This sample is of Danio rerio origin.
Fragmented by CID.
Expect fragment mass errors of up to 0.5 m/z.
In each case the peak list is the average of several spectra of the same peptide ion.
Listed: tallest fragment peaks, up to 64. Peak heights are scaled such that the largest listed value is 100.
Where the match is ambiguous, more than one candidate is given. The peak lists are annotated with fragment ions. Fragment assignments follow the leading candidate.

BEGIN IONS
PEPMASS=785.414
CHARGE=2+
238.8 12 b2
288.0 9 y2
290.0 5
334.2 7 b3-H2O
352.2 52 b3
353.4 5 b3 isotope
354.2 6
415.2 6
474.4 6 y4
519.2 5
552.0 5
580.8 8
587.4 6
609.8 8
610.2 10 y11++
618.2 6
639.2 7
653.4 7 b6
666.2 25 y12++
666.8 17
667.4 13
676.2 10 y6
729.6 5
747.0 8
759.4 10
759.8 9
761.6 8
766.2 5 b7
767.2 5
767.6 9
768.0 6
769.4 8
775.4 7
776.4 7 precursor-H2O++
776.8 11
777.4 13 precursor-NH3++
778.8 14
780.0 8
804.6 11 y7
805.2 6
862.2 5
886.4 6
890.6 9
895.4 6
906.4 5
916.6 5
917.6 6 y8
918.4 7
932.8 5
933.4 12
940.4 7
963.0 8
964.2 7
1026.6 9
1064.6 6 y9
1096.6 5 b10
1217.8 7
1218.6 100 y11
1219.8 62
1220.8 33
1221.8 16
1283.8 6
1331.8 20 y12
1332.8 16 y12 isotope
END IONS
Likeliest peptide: THLPGFIQMAGELR (prob. 0.99)
Elemental formula: C70H112N20O19S | Theoretical neutral mass: 1568.8133 Da | Share of listed intensity explained: 44% | Order not shown by the fragments: T1-H2, P4-G5, M9-A10, G11-E12, L13-R14